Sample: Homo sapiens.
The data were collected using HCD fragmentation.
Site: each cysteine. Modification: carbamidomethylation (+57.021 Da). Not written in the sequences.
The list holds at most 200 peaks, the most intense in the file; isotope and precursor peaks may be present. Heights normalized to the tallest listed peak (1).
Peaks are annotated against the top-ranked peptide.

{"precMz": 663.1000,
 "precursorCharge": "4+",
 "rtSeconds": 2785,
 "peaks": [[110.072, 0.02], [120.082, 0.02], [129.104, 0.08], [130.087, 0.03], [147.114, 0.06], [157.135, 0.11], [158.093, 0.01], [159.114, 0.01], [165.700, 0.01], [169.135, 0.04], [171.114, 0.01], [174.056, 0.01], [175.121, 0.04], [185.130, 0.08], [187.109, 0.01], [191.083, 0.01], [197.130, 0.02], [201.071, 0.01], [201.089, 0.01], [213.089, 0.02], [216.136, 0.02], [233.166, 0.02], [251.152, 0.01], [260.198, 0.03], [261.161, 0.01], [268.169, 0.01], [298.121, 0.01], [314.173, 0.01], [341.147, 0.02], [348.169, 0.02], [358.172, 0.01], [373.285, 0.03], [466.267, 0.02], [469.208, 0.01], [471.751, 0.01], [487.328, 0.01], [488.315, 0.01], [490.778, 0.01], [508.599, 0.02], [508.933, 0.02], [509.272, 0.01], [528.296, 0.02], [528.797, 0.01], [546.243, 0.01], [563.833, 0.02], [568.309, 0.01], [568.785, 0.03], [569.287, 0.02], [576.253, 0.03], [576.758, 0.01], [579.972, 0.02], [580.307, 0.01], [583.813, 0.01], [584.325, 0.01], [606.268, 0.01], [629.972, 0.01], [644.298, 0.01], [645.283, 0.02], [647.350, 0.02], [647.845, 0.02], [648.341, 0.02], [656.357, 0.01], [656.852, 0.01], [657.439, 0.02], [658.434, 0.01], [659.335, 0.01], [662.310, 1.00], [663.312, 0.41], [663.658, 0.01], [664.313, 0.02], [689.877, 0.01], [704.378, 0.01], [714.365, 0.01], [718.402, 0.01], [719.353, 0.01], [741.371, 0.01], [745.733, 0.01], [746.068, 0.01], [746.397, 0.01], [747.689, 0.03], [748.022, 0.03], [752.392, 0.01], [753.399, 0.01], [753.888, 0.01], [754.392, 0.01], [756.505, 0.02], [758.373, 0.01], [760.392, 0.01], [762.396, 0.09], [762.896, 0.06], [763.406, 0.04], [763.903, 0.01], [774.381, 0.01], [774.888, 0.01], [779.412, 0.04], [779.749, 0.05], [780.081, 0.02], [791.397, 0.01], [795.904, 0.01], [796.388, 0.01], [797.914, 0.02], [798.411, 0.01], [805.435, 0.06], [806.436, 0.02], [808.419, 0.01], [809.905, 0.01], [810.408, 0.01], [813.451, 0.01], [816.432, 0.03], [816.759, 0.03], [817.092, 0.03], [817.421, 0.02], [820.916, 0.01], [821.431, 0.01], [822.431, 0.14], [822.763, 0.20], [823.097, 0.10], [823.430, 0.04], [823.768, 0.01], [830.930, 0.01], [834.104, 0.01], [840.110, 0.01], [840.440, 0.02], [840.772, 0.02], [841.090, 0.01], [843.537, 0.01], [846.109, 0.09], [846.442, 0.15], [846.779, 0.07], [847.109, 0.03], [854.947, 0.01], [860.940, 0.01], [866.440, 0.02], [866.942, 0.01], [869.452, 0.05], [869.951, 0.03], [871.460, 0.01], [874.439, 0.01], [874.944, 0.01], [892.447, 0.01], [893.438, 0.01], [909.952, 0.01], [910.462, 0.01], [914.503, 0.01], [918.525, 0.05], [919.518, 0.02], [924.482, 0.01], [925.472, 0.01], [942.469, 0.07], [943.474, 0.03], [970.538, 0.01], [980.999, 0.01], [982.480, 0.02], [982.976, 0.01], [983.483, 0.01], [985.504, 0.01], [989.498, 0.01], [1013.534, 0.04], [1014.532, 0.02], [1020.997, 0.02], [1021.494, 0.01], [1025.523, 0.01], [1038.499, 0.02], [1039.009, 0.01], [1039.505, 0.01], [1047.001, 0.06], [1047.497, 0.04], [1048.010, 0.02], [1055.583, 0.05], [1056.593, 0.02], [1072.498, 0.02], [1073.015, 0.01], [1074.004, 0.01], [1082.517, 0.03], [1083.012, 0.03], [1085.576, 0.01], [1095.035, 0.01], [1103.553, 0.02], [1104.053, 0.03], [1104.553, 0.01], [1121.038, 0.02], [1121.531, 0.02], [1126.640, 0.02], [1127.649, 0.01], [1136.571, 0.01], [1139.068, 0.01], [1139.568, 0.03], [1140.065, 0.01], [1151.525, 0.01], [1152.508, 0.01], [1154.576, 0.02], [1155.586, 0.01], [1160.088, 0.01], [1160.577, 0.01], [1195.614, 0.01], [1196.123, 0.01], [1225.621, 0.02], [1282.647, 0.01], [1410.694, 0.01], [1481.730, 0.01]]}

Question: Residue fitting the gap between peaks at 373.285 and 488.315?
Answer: That is a gap of 115.030, so it matches aspartate (D) (residue mass 115.027).

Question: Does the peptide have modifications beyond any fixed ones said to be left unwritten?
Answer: Modifications to report: none.

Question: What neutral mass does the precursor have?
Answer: 2648.371 Da, i.e. (m/z − 1.00728) × 4.

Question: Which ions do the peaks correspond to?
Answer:
imm. H	110.07
y1-H2O	129.10
y1-NH3	130.09
y1	147.11
a2	157.14
b2	185.13
int. AE	201.09
int. PD	213.09
int. HL	251.15
y2	260.20
b3	314.17
int. PDQ	341.15
y3	373.29
int. PDQQ	469.21
b8²⁺	471.75
y4	488.32
y13³⁺	508.60
y13³⁺ M+1	508.93
y13³⁺ M+2	509.27
b9²⁺	528.30
b9²⁺ M+1	528.80
y10-NH3²⁺	583.81
int. PDQQH	606.27
y11-H2O²⁺	647.35
y11-NH3²⁺	647.85
y11-NH3²⁺ M+1	648.34
y11²⁺	656.36
y6	718.40
int. PDQQHL	719.35
y19³⁺	745.73
y19³⁺ M+1	746.07
y19³⁺ M+2	746.40
y13-NH3²⁺	753.89
y13-NH3²⁺ M+1	754.39
y13²⁺	762.40
y13²⁺ M+1	762.90
y20³⁺	779.41
y20³⁺ M+1	779.75
y20³⁺ M+2	780.08
b14²⁺	797.91
b14²⁺ M+1	798.41
y7	805.44
y7 M+1	806.44
b7	813.45
y21³⁺	822.43
y21³⁺ M+1	822.76
y21³⁺ M+2	823.10
y21³⁺ M+3	823.43
y22³⁺	846.11
y22³⁺ M+1	846.44
y22³⁺ M+2	846.78
y22³⁺ M+3	847.11
b15²⁺	866.44
b15²⁺ M+1	866.94
y8	918.53
b8-H2O	924.48
b8-NH3	925.47
b9	1055.58
b9 M+1	1056.59
b10	1126.64
b10 M+1	1127.65
b20²⁺	1139.07
b20²⁺ M+1	1139.57
b20²⁺ M+2	1140.07
y20-NH3²⁺	1160.09
b21²⁺	1195.61
b21²⁺ M+1	1196.12

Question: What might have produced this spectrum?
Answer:
1. LAETIREELAPDQQHLSTEDLIK | 90%

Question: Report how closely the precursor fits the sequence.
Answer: Calculated m/z 663.0987 implies an error of +1.9 ppm.